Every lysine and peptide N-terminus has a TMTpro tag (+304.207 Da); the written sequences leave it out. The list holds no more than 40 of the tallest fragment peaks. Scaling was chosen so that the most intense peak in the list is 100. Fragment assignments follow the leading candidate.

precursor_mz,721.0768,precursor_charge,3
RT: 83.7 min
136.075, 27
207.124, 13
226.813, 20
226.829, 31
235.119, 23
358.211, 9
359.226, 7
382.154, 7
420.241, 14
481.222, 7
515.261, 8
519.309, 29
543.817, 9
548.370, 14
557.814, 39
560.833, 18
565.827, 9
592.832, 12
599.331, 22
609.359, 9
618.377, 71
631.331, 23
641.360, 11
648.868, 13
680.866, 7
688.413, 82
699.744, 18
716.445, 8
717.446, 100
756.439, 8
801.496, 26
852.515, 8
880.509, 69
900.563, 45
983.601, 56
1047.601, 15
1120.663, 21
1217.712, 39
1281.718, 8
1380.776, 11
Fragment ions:
y6: 688.413
y7 +I: 801.496
y8 +V: 900.563
y9 +M(+15.99): 1047.601
y10++ +H: 592.832
y11 +P: 1281.718
y11++: 641.360
b1 +D: 420.241
b2 +V: 519.309
b3 +V: 618.377
b4 +V: 717.446
b5 +Y: 880.509
b7++ +PH: 557.814
b8++ +M(+15.99): 631.331
b9++ +V: 680.866
y9-CH4SO: 983.601
y10-CH4SO: 1120.663
y10-CH4SO++: 560.833
y11-CH4SO: 1217.712
y11-CH4SO++: 609.359
y12-CH4SO: 1380.776
a5: 852.515
prec-CH4SO+++: 699.744
int PH-CO: 207.124
int PH: 235.119
int PLF: 358.211
int PHM(+15.99): 382.154
int PHM(+15.99)V: 481.222
imm Y: 136.075
Interpretation: DVVVYPHM(+15.99)VIPLFVGR (0.99)
Modifications: oxidation on M8
Calculated monoisotopic mass: 2160.2090 Da
Share of listed intensity explained: 85%
Bonds covered: 10 of 15

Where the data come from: Peptides were produced with trypsin as the protease. Which instrument? Orbitrap Fusion Lumos.